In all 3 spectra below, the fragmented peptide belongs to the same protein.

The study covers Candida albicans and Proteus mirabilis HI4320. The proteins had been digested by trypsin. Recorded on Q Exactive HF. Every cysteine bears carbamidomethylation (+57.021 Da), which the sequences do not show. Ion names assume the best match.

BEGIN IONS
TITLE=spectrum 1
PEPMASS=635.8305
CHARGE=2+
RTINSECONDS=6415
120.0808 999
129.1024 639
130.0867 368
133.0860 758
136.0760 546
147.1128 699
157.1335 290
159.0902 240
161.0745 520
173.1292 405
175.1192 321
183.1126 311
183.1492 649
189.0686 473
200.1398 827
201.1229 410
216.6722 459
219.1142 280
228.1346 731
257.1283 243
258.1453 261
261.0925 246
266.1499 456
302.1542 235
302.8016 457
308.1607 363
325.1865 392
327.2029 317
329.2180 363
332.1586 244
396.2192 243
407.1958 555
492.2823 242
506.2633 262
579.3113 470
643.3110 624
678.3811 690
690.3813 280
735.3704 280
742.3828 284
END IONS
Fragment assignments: y1-H2O+ at 129.1024; y1-NH3+ at 130.0867; imm Y at 136.0760; y1+ at 147.1128; a2+ at 161.0745; b2+ at 189.0686; b3+ at 302.1542; internal NLV at 327.2029; y3-CH4SO+ at 329.2180; y4-CH4SO+ at 492.2823; y5-CH4SO+ at 579.3113; y5+ at 643.3110; y6-CH4SO+ at 678.3811; y6+ at 742.3828
Peptide: GMINLVSYM(ox)VK (secure)

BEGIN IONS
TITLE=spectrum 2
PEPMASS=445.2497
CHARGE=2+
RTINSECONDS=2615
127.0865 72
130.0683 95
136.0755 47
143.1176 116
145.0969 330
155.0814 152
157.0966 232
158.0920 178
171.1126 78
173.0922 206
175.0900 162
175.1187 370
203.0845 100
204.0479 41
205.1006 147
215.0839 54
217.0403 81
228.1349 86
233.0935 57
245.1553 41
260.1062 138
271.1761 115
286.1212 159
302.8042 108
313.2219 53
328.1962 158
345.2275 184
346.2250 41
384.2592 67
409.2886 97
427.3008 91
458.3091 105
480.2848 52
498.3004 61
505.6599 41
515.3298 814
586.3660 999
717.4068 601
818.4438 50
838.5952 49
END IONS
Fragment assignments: internal GL-CO at 143.1176; a2+ at 145.0969; b2-H2O+ at 155.0814; y1-NH3+ at 158.0920; internal GL at 171.1126; b2+ at 173.0922; internal MA-CO at 175.0900; y1+ at 175.1187; internal MA at 203.0845; internal TM-CO at 205.1006; internal TM-H2O at 215.0839; internal GLG at 228.1349; internal TM at 233.0935; internal MAG at 260.1062; y2-NH3+ at 271.1761; b3-H2O+ at 286.1212; y3-NH3+ at 328.1962; y3+ at 345.2275; y4+ at 458.3091; y5-NH3+ at 498.3004; y5+ at 515.3298; y6+ at 586.3660; y7+ at 717.4068
Peptide: ATMAGLGLR (secure)

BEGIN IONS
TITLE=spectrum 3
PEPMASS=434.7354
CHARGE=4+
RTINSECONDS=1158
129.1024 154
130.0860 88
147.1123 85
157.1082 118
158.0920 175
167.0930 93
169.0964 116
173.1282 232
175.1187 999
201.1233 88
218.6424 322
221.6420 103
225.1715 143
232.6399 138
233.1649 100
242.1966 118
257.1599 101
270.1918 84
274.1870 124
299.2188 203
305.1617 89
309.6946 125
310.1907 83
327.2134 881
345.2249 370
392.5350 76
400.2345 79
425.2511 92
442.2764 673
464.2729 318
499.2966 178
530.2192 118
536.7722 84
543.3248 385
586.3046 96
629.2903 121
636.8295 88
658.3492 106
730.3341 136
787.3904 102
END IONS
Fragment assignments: y1-H2O+ at 157.1082; y1-NH3+ at 158.0920; internal PA at 169.0964; internal TV-CO at 173.1282; y1+ at 175.1187; internal TV at 201.1233; y4++ at 221.6420; b4++ at 232.6399; a2+ at 242.1966; y2-NH3+ at 257.1599; b2+ at 270.1918; y2+ at 274.1870; a3+ at 299.2188; b3-NH3+ at 310.1907; b3+ at 327.2134; y3+ at 345.2249; y4-NH3+ at 425.2511; y4+ at 442.2764; b4+ at 464.2729; internal ERED at 530.2192; y9++ at 536.7722; y5+ at 543.3248; y10++ at 586.3046; y11++ at 636.8295; y6+ at 658.3492; y7+ at 787.3904
Peptide: RIGHTVEREDTPAVR (secure)

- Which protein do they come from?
  Large ribosomal subunit protein uL30 (rpmD, B4F1K2, Proteus mirabilis).

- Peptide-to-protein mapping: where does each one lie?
  ATMAGLGLR (22-30), RIGHTVEREDTPAVR (31-45), GMINLVSYMVK (46-56).

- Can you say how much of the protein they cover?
  Together they cover 35 out of 59 residues (59%).